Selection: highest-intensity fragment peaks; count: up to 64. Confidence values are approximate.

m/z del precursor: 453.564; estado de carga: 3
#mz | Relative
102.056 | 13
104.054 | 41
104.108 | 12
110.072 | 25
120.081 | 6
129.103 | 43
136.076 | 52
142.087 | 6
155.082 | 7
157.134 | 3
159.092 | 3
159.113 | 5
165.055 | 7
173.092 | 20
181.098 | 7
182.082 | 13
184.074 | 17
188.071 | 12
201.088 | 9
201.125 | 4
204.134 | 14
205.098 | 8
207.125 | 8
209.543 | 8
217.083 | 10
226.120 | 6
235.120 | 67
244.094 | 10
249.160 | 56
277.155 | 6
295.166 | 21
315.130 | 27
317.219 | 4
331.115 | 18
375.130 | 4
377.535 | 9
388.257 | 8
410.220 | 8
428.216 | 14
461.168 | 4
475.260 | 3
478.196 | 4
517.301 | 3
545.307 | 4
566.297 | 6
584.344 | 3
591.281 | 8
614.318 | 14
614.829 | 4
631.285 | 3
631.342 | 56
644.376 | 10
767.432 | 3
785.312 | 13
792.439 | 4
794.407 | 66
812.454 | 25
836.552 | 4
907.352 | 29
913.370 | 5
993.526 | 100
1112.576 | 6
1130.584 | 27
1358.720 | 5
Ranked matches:
- MPHPETKKDLY - confident
Theoretical neutral mass: 1357.6700 Da
Explained intensity: 33%
From protein: Bifunctional 3'-phosphoadenosine 5'-phosphosulfate synthase 2 (PAPSS2, O95340)
Identified fragments:
102.056 → Imm-E
104.054 → Imm-M
110.072 → Imm-H
136.076 → Imm-Y
182.082 → y1
277.155 → y2-H2O
295.166 → y2
377.535 → y9 3+
584.344 → internal-PETKK
614.318 → y10 2+
767.432 → y6
993.526 → y8
1112.576 → y9-H2O
1130.584 → y9

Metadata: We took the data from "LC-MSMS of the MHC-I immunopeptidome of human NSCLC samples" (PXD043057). The sample is from Homo sapiens. No protease digestion was performed before the peptides were measured. Instrument = orbitrap.